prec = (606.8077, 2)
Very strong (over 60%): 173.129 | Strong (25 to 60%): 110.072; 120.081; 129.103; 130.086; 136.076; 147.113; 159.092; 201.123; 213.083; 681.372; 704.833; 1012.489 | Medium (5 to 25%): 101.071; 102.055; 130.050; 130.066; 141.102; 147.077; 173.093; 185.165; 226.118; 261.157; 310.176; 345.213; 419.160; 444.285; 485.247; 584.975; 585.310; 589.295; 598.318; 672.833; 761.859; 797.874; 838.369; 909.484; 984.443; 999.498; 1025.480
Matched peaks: 147.113 is y1 +K | 261.157 is y2 +N | 485.247 is y4 +HS | 681.372 is y6 +PV | 909.484 is y8 +DL | 1012.489 is y9 +C | 201.123 is b2 +SI | 419.160 is b4 +CD | 129.103 is y1-H2O | 130.086 is y1-NH3 | 173.129 is a2 | 110.072 is Imm-H
Sequences that fit:
* SICDLPVHSNK (very strong, 99%)
Modified residues: none
Theoretical neutral mass: 1211.5969 Da
Specificity: one end was not made by the enzyme

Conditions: The origin of the sample is Mus musculus. Sample details: strain: C57BL/10J; extract: SDS lysate, MED FASP LysC and trypsin digest. The protease here was trypsin. Fragmentation by HCD; spectra measured on Q Exactive HF.